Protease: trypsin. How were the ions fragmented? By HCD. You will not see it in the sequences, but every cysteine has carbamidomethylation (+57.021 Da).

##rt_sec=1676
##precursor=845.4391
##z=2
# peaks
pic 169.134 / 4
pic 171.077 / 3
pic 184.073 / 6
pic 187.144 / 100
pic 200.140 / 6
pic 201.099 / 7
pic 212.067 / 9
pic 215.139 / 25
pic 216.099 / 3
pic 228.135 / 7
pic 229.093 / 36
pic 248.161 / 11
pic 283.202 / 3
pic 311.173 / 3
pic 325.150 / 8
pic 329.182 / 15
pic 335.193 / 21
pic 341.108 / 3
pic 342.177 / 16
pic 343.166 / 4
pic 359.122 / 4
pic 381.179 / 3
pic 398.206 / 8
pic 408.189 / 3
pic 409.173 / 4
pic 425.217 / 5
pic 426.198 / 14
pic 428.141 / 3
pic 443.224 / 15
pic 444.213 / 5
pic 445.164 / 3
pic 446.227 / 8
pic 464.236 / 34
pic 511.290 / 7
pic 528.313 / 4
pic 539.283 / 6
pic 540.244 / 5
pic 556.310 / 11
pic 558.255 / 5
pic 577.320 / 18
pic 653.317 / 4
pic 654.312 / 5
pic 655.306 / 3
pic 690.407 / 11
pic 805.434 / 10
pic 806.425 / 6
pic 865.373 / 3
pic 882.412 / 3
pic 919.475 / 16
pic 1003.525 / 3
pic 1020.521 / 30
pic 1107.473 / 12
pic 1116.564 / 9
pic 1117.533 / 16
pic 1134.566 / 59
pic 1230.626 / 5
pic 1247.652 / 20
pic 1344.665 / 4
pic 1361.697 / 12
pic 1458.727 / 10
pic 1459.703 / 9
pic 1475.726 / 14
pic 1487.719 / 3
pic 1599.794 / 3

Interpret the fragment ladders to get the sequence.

The precursor appears at m/z 845.4391 with charge 2+; its neutral mass is 1688.864 Da.

y series, C-terminal residue first, counted from water plus a proton (19.018):
y2 248.161: +229.143 = possibly K + T (order not shown)
y3 335.193: +87.032 = S
y4 464.236: +129.043 = E
y5 577.320: +113.084 = L/I
y6 690.407: +113.087 = L/I
y7 805.434: +115.027 = D
y8 919.475: +114.041 = N
y9 1020.521: +101.046 = T
y10 1134.566: +114.045 = N
y11 1247.652: +113.086 = L/I
y12 1361.697: +114.045 = N
y13 1475.726: +114.029 = N
From the last y ion to the intact peptide (MH+): 214.14 = possibly L/I + T (order not shown)

b series (read from the N-terminus; start 1.007, a proton):
b2 215.139: +214.132 = possibly L/I + T (order not shown)
b3 329.182: +114.043 = N
b4 443.224: +114.042 = N
b5 556.310: +113.086 = L/I

Reading, N- to C-terminus: (214.132 Da)NNLNTNDLLES(229.143 Da) (unresolved stretches are given as masses). Each L may be isoleucine.

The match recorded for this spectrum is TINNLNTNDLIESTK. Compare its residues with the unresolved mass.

TI weighs 214.132, for the gap of 214.132.
TK weighs 229.143, for the gap of 229.143.
Calculated mass 1688.858 Da; observed 1688.864 Da.

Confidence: 99%
Assigned peaks: a(2) = 187.144, internal IN-CO = 200.140, internal NN-CO = 201.099, b(2) = 215.139, internal NT = 216.099, internal IN = 228.135, internal NN = 229.093, y(2) = 248.161, b(3)-H2O = 311.173, b(3) = 329.182, y(3) = 335.193, internal INN = 342.177, b(4)-H2O = 425.217, b(4)-NH3 = 426.198, b(4) = 443.224, internal TNDL = 444.213, y(4)-H2O = 446.227, y(4) = 464.236, a(5) = 528.313, b(5)-NH3 = 539.283, b(5) = 556.310, y(5) = 577.320, y(6) = 690.407, y(7) = 805.434, y(8) = 919.475, y(9) = 1020.521, y(10)-H2O = 1116.564, y(10)-NH3 = 1117.533, y(10) = 1134.566, y(11)-NH3 = 1230.626, y(11) = 1247.652, y(12)-NH3 = 1344.665, y(12) = 1361.697, y(13) = 1475.726